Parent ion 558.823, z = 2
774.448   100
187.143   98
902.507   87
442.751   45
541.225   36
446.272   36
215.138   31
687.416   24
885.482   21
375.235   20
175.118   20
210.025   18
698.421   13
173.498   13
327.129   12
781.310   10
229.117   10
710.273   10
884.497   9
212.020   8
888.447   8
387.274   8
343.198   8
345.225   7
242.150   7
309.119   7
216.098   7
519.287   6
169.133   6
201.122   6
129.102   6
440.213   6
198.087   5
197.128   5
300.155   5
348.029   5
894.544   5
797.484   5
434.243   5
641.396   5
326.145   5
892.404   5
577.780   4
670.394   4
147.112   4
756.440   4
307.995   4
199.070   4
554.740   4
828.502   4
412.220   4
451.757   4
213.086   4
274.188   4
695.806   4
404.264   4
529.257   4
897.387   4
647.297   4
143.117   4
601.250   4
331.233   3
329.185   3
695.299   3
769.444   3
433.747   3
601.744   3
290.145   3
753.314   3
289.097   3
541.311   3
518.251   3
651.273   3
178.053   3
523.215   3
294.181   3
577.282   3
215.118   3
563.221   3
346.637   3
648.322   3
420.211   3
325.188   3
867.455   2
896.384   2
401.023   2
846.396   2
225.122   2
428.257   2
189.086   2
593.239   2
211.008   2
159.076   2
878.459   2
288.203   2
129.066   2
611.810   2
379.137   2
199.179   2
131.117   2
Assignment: TLQSQLATVR, secure
Formula: C47H85N15O16 | Calculated mass: 1115.6299 Da | Bonds covered: 7 of 9 | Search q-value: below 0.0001 | Protein's organism: Mus musculus | Observed mass: 1115.631 Da | Order taken from the database: T1-L2, Q5-L6
Annotated peaks:
175.118	y1
187.143	a2
197.128	b2-H2O
198.087	internal QS-H2O
201.122	internal TV
215.138	b2
216.098	internal QS
242.150	internal LQ
274.188	y2
325.188	b3-H2O
343.198	b3
375.235	y3
412.220	b4-H2O
428.257	y4-H2O
442.751	y8-H2O(2+)
446.272	y4
451.757	y8(2+)
670.394	y6-NH3
687.416	y6
756.440	y7-H2O
774.448	y7
884.497	y8-H2O
885.482	y8-NH3
902.507	y8

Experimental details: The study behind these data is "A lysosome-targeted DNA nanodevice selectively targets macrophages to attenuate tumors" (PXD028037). This sample is of Mus musculus origin. Digest: trypsin. Mass spectrometer: Orbitrap Fusion Lumos. Fragmentation method: HCD.